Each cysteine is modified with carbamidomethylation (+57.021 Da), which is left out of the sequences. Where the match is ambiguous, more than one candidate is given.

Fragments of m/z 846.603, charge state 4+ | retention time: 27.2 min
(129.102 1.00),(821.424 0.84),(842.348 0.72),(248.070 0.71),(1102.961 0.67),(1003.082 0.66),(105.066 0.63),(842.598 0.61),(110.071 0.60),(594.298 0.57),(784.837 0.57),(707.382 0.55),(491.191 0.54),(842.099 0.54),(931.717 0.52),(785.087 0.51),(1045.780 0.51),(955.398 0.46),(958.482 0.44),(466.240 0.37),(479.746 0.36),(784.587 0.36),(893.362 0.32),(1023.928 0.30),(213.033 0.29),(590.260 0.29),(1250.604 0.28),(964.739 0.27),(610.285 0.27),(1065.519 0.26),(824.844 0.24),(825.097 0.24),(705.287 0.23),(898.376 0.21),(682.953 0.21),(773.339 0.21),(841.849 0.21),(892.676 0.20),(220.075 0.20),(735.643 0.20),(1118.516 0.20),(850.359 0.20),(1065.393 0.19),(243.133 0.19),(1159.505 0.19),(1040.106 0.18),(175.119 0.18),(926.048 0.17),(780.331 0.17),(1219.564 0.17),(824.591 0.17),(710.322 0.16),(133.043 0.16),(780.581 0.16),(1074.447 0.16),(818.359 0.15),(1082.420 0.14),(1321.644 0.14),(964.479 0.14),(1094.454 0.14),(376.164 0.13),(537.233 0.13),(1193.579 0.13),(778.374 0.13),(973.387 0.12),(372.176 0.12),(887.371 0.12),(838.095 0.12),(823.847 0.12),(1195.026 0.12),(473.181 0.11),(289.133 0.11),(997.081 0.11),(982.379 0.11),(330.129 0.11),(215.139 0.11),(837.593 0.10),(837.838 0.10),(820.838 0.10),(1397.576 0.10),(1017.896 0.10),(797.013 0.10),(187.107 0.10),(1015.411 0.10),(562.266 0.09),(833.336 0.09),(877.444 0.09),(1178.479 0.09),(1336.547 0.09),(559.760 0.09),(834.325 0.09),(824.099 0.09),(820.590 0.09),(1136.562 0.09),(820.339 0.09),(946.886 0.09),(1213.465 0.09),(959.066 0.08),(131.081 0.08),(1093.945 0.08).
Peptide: SCKDVDECALGTHNCSEAETCHNIQGSFR as its M+1 isotope, 99%
Modifications: only the fixed ones | Chemical formula: C133H208N44O52S4 | Monoisotopic mass: 3381.3867 Da | Cleavages seen: 25 of 28 | Protein match: Fibulin-2 (FBLN2, P98095) | Taxon: Homo sapiens
Identified fragments: 175.119 -> y1, 466.240 -> y4, 594.298 -> y5, 707.382 -> y6, 821.424 -> y7, 958.482 -> y8, 479.746 -> y8++, 1118.516 -> y9, 559.760 -> y9++, 1219.564 -> y10, 610.285 -> y10++, 710.322 -> y12++, 818.359 -> y14++, 898.376 -> y15++, 955.398 -> y16++, 1023.928 -> y17++, 682.953 -> y17+++, 1074.447 -> y18++, 1102.961 -> y19++, 735.643 -> y19+++, 1159.505 -> y20++, 773.339 -> y20+++, 1195.026 -> y21++, 797.013 -> y21+++, 850.359 -> y22+++, 931.717 -> y24+++, 964.739 -> y25+++, 1003.082 -> y26+++, 1045.780 -> y27+++, 784.587 -> y27++++, 824.591 -> y28++++, 248.070 -> b2, 376.164 -> b3, 491.191 -> b4, 590.260 -> b5, 705.287 -> b6, 834.325 -> b7, 1065.393 -> b9, 1178.479 -> b10, 1336.547 -> b12, 982.379 -> b17++, 1017.896 -> b18++, 1082.420 -> b19++, 892.676 -> b23+++, 946.886 -> y16-NH3++, 1015.411 -> y17-NH3++, 1094.454 -> y19-NH3++, 473.181 -> b4-H2O, 220.075 -> a2, 562.266 -> a5, 841.849 -> p-H2O++++, 842.099 -> p-NH3++++, 289.133 -> int. CK, 330.129 -> int. DVD, 110.071 -> imm. H, 133.043 -> imm. C(cam), 784.837 -> y27++++ M+1, 785.087 -> y27++++ M+2, 824.844 -> y28++++ M+1, 825.097 -> y28++++ M+2, 842.348 -> p-NH3++++ M+1, 842.598 -> p-NH3++++ M+2

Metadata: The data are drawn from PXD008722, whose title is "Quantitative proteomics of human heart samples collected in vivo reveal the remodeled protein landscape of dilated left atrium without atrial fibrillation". The biological material was derived from Homo sapiens. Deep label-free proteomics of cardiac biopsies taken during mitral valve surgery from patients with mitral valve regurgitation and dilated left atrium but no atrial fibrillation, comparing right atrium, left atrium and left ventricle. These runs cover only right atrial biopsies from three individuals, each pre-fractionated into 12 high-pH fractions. Experimental condition: material: right atrium biopsy; clinical group: mitral valve regurgitation; fraction: 9. Enzymatic digestion was performed using trypsin. Spectra were acquired by HCD fragmentation; the instrument was Q Exactive.